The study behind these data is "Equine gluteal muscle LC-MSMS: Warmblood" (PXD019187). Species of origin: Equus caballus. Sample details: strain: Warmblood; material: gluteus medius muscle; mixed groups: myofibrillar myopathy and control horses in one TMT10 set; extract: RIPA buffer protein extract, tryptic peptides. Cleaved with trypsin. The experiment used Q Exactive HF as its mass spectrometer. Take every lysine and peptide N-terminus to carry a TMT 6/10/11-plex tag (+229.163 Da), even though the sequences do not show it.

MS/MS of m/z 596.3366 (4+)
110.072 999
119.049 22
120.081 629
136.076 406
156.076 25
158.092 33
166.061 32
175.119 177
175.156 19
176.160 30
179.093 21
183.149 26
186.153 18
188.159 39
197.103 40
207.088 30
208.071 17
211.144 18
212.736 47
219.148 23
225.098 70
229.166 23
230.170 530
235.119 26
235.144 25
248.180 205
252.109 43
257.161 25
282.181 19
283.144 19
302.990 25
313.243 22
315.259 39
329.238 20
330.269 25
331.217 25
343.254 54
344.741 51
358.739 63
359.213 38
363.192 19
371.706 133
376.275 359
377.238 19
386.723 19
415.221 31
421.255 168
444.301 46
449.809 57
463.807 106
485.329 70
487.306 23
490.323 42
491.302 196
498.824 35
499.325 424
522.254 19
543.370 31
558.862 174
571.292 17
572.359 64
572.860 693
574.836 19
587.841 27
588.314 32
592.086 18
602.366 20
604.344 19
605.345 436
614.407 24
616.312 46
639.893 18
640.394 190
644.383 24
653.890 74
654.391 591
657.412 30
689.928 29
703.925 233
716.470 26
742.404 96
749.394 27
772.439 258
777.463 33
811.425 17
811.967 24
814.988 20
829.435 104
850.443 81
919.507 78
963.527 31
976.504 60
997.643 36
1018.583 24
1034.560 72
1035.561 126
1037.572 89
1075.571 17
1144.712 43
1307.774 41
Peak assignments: 376.28 y_1 | 491.30 y_2 | 605.35 y_3 | 742.40 y_4 | 371.71 y_4^2 | 829.44 y_5 | 415.22 y_5^2 | 976.50 y_6 | 1075.57 y_7 | 359.21 b_1 | 716.47 b_2 | 358.74 b_2^2 | 463.81 b_4^2 | 997.64 b_5 | 499.33 b_5^2 | 1144.71 b_6 | 572.86 b_6^2 | 1307.77 b_7 | 654.39 b_7^2 | 703.93 b_8^2 | 777.46 b_9^2 | 588.31 y_3-NH3 | 363.19 y_4-NH3^2 | 811.43 y_5-H2O | 490.32 b_5-H2O^2 | 811.97 b_10-H2O^2 | 331.22 a_1 | 592.09 prec-NH3^4 | 183.15 int(PL-CO) | 197.10 int(SH-CO) | 207.09 int(SH-H2O) | 211.14 int(PL) | 225.10 int(SH) | 252.11 int(HN) | 282.18 int(PLA) | 110.07 imm(H) | 120.08 imm(F) | 136.08 imm(Y) | 230.17 intact tag
Ranked matches: {"EKPLAFYVFSHNDK": 0.99}
Mods: only the fixed ones
Elemental formula: C104[13C]12H175N22[15N]3O28
Theoretical neutral mass: 2381.3352 Da
Error: -7.5 ppm
Cleavages seen: 12 of 13
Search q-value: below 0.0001
Organism: Equus caballus
Precursor neutral mass: 2381.317 Da
Probably co-isolated: LTVNDFVR/2 at m/z 596.84, with 175.12 y_1 | 421.26 y_3 | 444.30 b_2 | 543.37 b_3 | 657.41 b_4 | 749.39 y_6 | 772.44 b_5 | 850.44 y_7 | 919.51 b_6